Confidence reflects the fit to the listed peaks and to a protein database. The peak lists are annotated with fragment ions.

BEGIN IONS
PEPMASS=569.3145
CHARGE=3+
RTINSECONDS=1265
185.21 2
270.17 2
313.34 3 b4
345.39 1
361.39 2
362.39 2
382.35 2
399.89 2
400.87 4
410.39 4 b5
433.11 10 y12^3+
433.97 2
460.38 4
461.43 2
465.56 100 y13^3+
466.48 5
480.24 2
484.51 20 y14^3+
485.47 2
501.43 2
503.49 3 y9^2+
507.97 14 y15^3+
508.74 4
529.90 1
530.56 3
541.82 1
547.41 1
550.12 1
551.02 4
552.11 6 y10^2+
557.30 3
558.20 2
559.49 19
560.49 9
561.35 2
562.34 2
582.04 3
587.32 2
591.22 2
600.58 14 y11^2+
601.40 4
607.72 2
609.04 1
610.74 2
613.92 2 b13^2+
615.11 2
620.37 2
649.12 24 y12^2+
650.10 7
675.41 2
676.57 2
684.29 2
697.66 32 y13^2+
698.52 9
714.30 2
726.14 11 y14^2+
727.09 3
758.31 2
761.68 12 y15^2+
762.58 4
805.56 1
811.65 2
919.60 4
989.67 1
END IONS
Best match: ALAGPPPPPPPPHPHAR
How sure: 99%
Formula: C80H120N24O18
Precursor mass error: +0.3 ppm
Intensity explained: 63%
Cleavages seen: 8 of 16
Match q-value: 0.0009
Peptide ends: one end was not made by the enzyme
Residues whose order the peaks leave open: A1-L2, P9-H13, P14-R17

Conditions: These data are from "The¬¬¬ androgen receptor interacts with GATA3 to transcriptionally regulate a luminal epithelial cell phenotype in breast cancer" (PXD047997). Material from Homo sapiens was analysed. Recorded for this sample: material: breast cancer cell line chromatin; extract: chromatin immunoprecipitation (RIME). Protease for the digest: trypsin. Acquisition details: instrument LTQ Orbitrap Velos, fragmentation CID. MS2 resolution: low (0.5 m/z tolerance).